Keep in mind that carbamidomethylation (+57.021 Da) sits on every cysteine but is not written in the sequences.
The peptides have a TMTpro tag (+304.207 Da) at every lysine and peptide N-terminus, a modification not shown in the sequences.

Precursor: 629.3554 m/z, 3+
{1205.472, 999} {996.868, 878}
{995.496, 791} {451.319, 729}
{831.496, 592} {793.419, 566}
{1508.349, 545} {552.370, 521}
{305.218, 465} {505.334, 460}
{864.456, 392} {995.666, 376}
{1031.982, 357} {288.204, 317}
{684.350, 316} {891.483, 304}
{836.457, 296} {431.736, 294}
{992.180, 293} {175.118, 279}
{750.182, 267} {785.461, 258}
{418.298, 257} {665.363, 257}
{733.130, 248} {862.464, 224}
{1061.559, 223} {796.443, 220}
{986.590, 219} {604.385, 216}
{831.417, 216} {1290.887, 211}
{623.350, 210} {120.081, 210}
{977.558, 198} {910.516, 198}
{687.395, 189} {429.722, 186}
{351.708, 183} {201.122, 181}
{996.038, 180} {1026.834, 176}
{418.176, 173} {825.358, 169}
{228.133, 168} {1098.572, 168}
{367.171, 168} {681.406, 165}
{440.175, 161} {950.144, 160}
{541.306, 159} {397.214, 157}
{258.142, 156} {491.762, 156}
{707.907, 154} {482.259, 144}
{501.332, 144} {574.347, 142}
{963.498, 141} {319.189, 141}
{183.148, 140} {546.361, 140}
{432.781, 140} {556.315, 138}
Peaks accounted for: 451.319 -> y1+ +K, 552.370 -> y2+ +T, 681.406 -> y3+ +E, 796.443 -> y4+ +D, 505.334 -> b2+ +SL, 665.363 -> b3+ +C, 793.419 -> b4+ +Q, 864.456 -> b5+ +A, 977.558 -> b6+ +I, 623.350 -> precursor-H2O+++, 305.218 -> whole tag
Ranked matches:
* SLCQAILDETK | 99%
Modifications: only the fixed ones
Chemical formula: C69[13C]14H142N16[15N]4O26S
Calculated monoisotopic mass: 1885.0476 Da
Share of listed intensity explained: 23%
Protein match: Annexin A1 (ANXA1, P04083)
Measured neutral mass: 1885.044 Da
Termini: one end was not made by the enzyme
Residues the ladder does not order: S1-L2

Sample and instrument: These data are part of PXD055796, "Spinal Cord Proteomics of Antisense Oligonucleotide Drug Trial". organism=Homo sapiens. Recorded for this sample: run type: fraction series; material: spinal cord tissue; extract: high-pH reversed-phase peptide fraction; fraction: 86. The proteins were cleaved with trypsin. The instrument in this experiment was Orbitrap Astral; ions were fragmented by HCD.